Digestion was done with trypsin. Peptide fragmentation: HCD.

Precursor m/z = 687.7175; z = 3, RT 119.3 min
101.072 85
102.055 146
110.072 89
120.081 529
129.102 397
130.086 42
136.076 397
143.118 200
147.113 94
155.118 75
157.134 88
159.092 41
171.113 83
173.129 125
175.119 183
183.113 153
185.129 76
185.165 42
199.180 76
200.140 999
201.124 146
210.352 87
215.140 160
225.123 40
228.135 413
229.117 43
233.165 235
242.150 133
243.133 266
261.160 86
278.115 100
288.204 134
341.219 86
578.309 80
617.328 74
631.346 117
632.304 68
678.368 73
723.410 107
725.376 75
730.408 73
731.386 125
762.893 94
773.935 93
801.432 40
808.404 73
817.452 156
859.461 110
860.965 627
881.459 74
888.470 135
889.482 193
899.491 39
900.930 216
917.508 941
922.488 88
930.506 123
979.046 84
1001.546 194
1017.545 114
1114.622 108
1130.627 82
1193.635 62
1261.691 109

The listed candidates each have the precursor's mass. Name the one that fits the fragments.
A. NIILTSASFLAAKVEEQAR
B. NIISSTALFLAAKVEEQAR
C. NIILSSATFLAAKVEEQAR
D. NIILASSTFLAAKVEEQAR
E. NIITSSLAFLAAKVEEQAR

Which one? B, NIISSTALFLAAKVEEQAR.

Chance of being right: 99%
Fragment annotation:
- 101.072: imm Q
- 102.055: imm E
- 120.081: imm F
- 157.134: int. AL-28
- 173.129: int. IS-28
- 175.119: y1
- 183.113: int. IS-18
- 185.129: int. AL
- 200.140: a2
- 201.124: int. IS
- 228.135: b2
- 229.117: int. VE
- 233.165: int. LF-28
- 261.160: int. LF
- 341.219: b3
- 631.346: y11^2
- 632.304: y5
- 723.410: y13^2
- 773.935: y14^2
- 817.452: y15^2
- 859.461: y7
- 860.965: y16^2
- 899.491: b17-18^2
- 917.508: y17^2
- 930.506: y8
- 1001.546: y9
- 1114.622: y10
- 1261.691: y11